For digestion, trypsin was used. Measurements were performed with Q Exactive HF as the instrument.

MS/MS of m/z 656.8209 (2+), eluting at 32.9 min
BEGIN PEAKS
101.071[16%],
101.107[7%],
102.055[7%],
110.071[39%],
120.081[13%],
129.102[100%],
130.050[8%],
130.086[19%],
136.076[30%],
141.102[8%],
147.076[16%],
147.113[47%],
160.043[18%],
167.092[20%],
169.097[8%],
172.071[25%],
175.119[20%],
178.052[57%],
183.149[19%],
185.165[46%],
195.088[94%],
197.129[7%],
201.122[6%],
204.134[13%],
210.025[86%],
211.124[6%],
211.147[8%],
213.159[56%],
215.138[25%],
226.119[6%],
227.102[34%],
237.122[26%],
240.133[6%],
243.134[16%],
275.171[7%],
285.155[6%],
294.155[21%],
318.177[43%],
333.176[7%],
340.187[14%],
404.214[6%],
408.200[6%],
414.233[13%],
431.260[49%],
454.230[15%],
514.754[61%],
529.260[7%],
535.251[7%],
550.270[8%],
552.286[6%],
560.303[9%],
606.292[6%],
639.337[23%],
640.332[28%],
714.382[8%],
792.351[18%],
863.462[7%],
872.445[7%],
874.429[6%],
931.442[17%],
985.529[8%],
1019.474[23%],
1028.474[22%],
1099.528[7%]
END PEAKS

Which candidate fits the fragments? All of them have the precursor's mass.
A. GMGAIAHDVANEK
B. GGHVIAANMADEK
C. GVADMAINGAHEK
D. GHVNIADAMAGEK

D

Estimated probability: 99%
Peak annotations:
mz,ion
147.113,y_1
333.176,y_3
404.214,y_4
535.251,y_5
606.292,y_6
792.351,y_8
1019.474,y_10
195.088,b_2
294.155,b_3
408.200,b_4
129.102,y_1-18
130.086,y_1-17
167.092,a_2
101.107,Imm-K
102.055,Imm-E
110.071,Imm-H